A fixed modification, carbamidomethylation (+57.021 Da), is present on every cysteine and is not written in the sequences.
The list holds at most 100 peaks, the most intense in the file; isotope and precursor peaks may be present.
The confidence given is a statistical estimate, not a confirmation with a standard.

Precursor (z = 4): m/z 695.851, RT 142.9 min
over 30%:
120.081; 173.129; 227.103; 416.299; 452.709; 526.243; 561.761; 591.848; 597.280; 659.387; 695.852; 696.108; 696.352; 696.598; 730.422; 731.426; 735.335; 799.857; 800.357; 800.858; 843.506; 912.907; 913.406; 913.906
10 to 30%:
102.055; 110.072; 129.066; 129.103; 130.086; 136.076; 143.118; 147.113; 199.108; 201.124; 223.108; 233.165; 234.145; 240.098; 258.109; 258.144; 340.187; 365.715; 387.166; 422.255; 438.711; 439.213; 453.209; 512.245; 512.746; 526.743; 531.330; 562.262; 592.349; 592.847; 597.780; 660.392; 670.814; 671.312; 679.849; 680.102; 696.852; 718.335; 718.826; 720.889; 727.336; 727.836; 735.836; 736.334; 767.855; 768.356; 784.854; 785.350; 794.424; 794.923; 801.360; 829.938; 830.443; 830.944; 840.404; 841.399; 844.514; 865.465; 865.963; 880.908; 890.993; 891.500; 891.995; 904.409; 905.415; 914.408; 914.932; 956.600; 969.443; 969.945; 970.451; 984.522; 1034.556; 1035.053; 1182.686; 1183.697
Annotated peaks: immonium E = 102.055, immonium H = 110.072, immonium F = 120.081, y1-H2O = 129.103, y1-NH3 = 130.086, immonium Y = 136.076, y1 = 147.113, int EP-CO = 199.108, a2 = 223.108, int EP = 227.103, int PEL = 340.187, y6++ = 365.715, y3 = 416.299, y7++ = 422.255, b8++ = 452.709, b8++ 13C = 453.209, b9++ = 526.243, b9++ 13C = 526.743, y4 = 531.330, b10++ = 561.761, b10++ 13C = 562.262, y10++ = 591.848, y10++ 13C = 592.349, y10++ 13C2 = 592.847, b11++ = 597.280, b11++ 13C = 597.780, y5 = 659.387, y5 13C = 660.392, b12++ = 670.814, b12++ 13C = 671.312, parent-CH4SO++++ = 679.849, parent-CH4SO++++ 13C = 680.102, parent++++ = 695.852, parent++++ 13C = 696.108, y12++ = 720.889, y6 = 730.422, y6 13C = 731.426, b13++ = 735.335, b13++ 13C = 735.836, b13++ 13C2 = 736.334, y13++ = 794.424, y13++ 13C = 794.923, b14++ = 799.857, b14++ 13C = 800.357, b14++ 13C2 = 800.858, b14++ 13C3 = 801.360, y14++ = 829.938, y14++ 13C = 830.443, y14++ 13C2 = 830.944, y7 = 843.506, y7 13C = 844.514, y15++ = 865.465, y15++ 13C = 865.963, b8 = 904.409, b8 13C = 905.415, b16++ = 912.907, b16++ 13C = 913.406, b16++ 13C2 = 913.906, b16++ 13C3 = 914.408, y8 = 956.600, b17++ = 969.443, b17++ 13C = 969.945, b17++ 13C2 = 970.451, y10 = 1182.686, y10 13C = 1183.697
Proposed peptides:
  SYM[Oxidation]VRGGHFAAFEEPELLAQDIRK, 99%
Calculated monoisotopic mass: 2779.3752 Da
Backbone bonds with an ion: 14 of 23
From protein: Epoxide hydrolase 1 (EPHX1, P07099)
Protein positions: 424-447
Protein's organism: Homo sapiens

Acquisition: Species of origin: Homo sapiens. The sample: method: Q Exactive, LC-MS/MS. Precursor fragmentation: HCD.